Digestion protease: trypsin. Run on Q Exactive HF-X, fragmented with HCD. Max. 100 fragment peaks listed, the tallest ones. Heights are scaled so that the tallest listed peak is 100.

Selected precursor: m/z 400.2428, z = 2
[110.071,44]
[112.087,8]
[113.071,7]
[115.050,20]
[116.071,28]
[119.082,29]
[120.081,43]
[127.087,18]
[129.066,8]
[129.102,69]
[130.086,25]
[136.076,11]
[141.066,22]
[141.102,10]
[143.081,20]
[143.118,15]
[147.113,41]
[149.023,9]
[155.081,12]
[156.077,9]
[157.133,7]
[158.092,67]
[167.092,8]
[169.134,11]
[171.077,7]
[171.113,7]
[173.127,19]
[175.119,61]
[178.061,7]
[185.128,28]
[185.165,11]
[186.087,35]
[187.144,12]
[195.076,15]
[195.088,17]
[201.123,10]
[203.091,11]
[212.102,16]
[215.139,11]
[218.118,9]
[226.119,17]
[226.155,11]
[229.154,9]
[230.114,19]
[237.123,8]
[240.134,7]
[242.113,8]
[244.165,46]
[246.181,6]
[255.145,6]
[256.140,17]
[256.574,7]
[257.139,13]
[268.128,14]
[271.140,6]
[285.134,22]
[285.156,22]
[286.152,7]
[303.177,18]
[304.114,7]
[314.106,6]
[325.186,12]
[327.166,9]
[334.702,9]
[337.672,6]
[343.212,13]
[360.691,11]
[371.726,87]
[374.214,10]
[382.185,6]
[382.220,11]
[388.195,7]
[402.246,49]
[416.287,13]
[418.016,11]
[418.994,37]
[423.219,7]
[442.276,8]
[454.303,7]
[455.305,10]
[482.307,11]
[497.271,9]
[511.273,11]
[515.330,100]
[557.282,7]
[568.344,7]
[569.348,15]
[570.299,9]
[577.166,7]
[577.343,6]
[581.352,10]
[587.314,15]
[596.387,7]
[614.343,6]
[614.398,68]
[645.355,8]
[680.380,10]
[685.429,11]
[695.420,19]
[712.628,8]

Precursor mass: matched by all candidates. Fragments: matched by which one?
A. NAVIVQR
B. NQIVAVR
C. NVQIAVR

NAVIVQR (A). Matched b and y ions stand at 8 for A, 2 for B and 2 for C.

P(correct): 0.99
Ions assigned:
ion	m/z
y4	515.330
y5	614.398
a2	158.092
y1	175.119
y3	402.246
b2	186.087
b3	285.156
y2	303.177
b3-NH3	268.128
y6	685.429
Imm-R-NH3	112.087
y2-NH3	286.152